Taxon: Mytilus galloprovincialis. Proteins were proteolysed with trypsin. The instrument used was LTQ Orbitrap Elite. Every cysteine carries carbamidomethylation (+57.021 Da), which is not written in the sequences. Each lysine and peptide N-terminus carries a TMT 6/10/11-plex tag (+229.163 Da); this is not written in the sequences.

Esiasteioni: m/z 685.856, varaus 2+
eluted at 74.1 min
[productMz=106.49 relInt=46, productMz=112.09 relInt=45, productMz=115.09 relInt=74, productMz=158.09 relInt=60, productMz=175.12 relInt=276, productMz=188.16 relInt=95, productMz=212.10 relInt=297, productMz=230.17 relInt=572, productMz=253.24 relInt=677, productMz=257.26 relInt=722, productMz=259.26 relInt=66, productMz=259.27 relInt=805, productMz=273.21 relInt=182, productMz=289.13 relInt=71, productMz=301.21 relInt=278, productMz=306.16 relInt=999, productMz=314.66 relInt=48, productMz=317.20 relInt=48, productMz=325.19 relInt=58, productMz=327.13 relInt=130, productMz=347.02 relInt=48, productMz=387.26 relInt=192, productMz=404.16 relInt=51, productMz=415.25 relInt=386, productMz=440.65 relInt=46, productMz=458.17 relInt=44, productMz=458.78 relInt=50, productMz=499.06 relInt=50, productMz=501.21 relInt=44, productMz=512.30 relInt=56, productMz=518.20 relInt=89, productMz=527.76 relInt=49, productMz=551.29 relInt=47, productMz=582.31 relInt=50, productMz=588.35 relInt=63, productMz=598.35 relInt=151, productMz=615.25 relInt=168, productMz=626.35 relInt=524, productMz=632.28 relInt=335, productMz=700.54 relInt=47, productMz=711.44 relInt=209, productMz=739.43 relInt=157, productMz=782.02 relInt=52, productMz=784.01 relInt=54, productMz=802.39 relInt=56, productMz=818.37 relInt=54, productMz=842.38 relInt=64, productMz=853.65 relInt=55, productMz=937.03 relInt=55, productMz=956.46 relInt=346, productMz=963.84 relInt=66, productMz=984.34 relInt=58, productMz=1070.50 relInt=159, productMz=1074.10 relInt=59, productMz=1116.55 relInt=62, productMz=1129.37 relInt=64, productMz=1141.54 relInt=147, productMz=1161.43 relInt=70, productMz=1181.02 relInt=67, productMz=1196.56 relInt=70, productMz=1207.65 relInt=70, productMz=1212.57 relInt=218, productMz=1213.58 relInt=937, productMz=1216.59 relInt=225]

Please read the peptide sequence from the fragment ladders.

From precursor m/z 685.856 and charge 2+, the neutral mass comes to 1369.697 Da.

y ladder as read from the C-terminus, with water plus a proton (19.018) as the base:
y1 175.12: +156.10 = R
y2 306.16: +131.04 = M
y? 632.28: +326.12 = tentatively Y + Y
y? 956.46: +324.18 = an unassigned stretch
y? 1070.50: +114.04 = N
From the last y ion to the intact peptide (MH+): 300.20 = A with the terminal +229.16

Here is the b series, read from the N-terminus and starting from a proton (1.007):
b1 301.21: +300.20 = A with the terminal +229.16
b2 415.25: +114.04 = N
b3 512.30: +97.05 = P
b4 626.35: +114.05 = N
b5 739.43: +113.08 = L/I

These singly charged ions give only part of the sequence: ANPNL[gap 326.12]MR. L stands for leucine or isoleucine, which have the same mass.

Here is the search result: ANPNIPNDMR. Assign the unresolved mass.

326.12 = PND (calculated 326.123)
Calculated mass 1369.698 Da; observed 1369.697 Da.

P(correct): 99%
What each peak is: 306.16 y2, 230.17 whole tag, 626.35 b4, 415.25 b2, 956.46 y8, 632.28 y5, 301.21 b1, 175.12 y1, 711.44 a5, 387.26 a2, 273.21 a1, 615.25 y5-NH3, 1070.50 y9, 739.43 b5, 598.35 a4, 327.13 int. PND, 518.20 y4-NH3, 289.13 y2-NH3, 842.38 y7-NH3, 158.09 y1-NH3, 325.19 int. PNI, 512.30 b3, 404.16 y3-NH3, 112.09 Imm-R-NH3, 458.17 int. PNDM